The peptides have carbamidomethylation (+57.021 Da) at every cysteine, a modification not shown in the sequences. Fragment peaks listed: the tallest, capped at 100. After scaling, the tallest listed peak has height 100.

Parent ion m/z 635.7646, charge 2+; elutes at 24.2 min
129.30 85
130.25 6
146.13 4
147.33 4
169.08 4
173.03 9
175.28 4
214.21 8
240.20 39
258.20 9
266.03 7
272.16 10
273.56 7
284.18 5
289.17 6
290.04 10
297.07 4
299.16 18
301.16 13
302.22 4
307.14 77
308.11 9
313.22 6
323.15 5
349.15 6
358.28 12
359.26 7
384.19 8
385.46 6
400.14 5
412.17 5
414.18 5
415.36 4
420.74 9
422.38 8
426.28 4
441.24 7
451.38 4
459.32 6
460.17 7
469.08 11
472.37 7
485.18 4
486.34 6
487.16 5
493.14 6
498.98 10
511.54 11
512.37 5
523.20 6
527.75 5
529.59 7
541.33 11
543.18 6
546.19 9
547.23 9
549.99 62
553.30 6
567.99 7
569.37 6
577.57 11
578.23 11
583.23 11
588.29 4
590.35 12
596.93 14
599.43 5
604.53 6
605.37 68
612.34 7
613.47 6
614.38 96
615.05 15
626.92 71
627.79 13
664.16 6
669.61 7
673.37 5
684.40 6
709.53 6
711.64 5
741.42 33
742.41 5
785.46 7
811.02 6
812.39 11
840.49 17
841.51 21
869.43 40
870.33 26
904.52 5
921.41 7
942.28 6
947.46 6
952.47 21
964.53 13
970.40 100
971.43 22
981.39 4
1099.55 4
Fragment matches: y1-H2O = 129.30 | y1 = 147.33 | b1 = 173.03 | b2-NH3 = 284.18 | y2-H2O = 289.17 | b2 = 301.16 | y2 = 307.14 | b3-H2O = 384.19 | y3 = 422.38 | b4-H2O = 441.24 | b4 = 459.32 | y10²⁺ = 549.99 | y4 = 553.30 | b6-H2O = 569.37 | prec-H2O²⁺ = 626.92 | y5 = 684.40 | y6 = 741.42 | y6 M+1 = 742.41 | y7 = 812.39 | y8 = 869.43 | y8 M+1 = 870.33 | b9-NH3 = 947.46 | y9-H2O = 952.47 | b9 = 964.53 | y9 = 970.40 | y9 M+1 = 971.43
ID: [Carbamyl]-EKTGAGMMDCK 0.80

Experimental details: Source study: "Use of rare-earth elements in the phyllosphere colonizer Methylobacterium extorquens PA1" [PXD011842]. Source organism: Methylorubrum extorquens PA1. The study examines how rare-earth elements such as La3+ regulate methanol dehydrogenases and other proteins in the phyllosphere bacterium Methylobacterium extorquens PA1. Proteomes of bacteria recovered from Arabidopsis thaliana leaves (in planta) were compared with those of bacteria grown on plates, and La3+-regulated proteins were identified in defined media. The sample: strain: PA1; material: bacterial cells. The enzyme used for digestion was trypsin. Instrument: Orbitrap Fusion; fragmentation: HCD. Expect fragment mass errors of up to 0.5 m/z.